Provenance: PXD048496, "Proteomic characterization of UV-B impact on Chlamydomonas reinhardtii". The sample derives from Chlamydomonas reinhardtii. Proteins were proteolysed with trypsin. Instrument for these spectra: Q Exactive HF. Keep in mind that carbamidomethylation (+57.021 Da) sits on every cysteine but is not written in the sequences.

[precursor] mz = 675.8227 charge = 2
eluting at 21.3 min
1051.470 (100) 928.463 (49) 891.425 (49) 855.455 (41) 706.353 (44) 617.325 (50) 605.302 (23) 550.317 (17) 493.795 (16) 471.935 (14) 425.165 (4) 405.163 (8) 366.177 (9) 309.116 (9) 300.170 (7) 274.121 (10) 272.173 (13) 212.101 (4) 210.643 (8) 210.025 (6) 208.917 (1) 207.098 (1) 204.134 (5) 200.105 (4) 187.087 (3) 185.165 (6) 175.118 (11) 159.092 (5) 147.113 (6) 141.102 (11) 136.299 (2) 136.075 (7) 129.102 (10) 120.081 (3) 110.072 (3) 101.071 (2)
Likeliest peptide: LWDTETGQCIK
Estimated probability: 0.90
Modified residues: only the fixed ones
Molecular formula: C58H91N15O20S
Theoretical neutral mass: 1349.6286 Da
Error: +1.7 ppm
Source protein: Pre-mRNA-processing factor 17 (CHLRE_04g226450v5, A0A2K3DUN6)
Position in protein: 353-363
Species: Chlamydomonas reinhardtii
Interpreted peaks: 1051.470 = y(9), 706.353 = y(6), 605.302 = y(5), 272.173 = a(2), 129.102 = y(1)-H2O, 300.170 = b(2), 147.113 = y(1), 159.092 = imm(W), 101.071 = imm(Q)